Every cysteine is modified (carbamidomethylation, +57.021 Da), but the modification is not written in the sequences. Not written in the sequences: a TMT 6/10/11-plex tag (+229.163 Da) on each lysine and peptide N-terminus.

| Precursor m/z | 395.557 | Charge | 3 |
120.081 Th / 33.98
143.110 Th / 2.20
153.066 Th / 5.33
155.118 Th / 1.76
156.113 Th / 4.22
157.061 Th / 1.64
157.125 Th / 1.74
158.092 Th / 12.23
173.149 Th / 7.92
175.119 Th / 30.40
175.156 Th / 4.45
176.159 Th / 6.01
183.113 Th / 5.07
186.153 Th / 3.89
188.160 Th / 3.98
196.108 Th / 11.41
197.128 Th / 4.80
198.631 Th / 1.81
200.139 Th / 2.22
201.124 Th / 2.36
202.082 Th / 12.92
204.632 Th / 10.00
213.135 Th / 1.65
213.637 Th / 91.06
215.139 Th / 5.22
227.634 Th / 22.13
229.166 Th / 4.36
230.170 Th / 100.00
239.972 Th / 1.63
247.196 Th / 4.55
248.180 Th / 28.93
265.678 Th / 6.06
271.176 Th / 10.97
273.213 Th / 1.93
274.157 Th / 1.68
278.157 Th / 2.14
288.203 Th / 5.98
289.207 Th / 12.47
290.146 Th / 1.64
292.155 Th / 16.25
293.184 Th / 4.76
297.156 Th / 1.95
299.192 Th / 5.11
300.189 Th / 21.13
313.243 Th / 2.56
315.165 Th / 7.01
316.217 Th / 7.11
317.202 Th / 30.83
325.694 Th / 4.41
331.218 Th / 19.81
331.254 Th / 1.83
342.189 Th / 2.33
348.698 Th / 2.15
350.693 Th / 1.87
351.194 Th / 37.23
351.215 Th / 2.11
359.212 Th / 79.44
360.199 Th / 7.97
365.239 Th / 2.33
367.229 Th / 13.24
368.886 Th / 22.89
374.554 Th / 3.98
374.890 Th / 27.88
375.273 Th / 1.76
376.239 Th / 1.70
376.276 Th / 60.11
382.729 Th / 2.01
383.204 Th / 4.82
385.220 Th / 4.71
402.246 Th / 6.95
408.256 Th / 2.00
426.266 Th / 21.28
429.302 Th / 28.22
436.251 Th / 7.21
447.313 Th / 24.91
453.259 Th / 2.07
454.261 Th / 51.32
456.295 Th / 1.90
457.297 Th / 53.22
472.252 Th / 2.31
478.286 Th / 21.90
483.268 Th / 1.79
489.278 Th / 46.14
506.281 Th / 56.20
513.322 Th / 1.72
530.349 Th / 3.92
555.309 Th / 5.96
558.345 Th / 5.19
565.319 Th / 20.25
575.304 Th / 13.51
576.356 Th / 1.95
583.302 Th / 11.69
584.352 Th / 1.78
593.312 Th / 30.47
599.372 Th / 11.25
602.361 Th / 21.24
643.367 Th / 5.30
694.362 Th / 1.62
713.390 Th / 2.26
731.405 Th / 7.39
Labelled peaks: 175.12: y1 | 288.20: y2 | 402.25: y3 | 489.28: y4 | 602.36: y5 | 731.41: y6 | 317.20: b1 | 454.26: b2 | 227.63: b2²⁺ | 583.30: b3 | 292.16: b3²⁺ | 348.70: b4²⁺ | 158.09: y1-NH3 | 271.18: y2-NH3 | 385.22: y3-NH3 | 472.25: y4-NH3 | 584.35: y5-H2O | 713.39: y6-H2O | 436.25: b2-H2O | 383.20: b5-H2O²⁺ | 289.21: a1 | 426.27: a2 | 555.31: a3 | 297.16: internal LSN-H2O | 315.17: internal LSN | 230.17: intact tag
Best candidate: SHELSNLR
How sure: 99%
Chemical formula: C47[13C]4H86N15[15N]O16
Theoretical neutral mass: 1183.6512 Da
Backbone bonds with an ion: 7 of 7
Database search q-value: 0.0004
From protein: Golgin subfamily A member 5 (GOLGA5, Q8TBA6)
Residues: 221-228
Protein's organism: Homo sapiens

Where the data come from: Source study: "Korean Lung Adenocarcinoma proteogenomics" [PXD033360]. The sample comes from Homo sapiens. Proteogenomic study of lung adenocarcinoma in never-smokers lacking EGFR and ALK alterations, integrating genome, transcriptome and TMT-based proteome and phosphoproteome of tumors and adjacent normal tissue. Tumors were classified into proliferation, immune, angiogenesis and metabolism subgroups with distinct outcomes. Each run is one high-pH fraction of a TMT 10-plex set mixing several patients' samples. Sample conditions: material: lung tissue; clinical group: never-smoker lung adenocarcinoma without EGFR or ALK alteration; extract: tryptic peptides, high-pH reversed-phase fraction, global proteome; fraction: 5. The protease used was trypsin. Spectra were acquired by HCD fragmentation; the instrument was Q Exactive.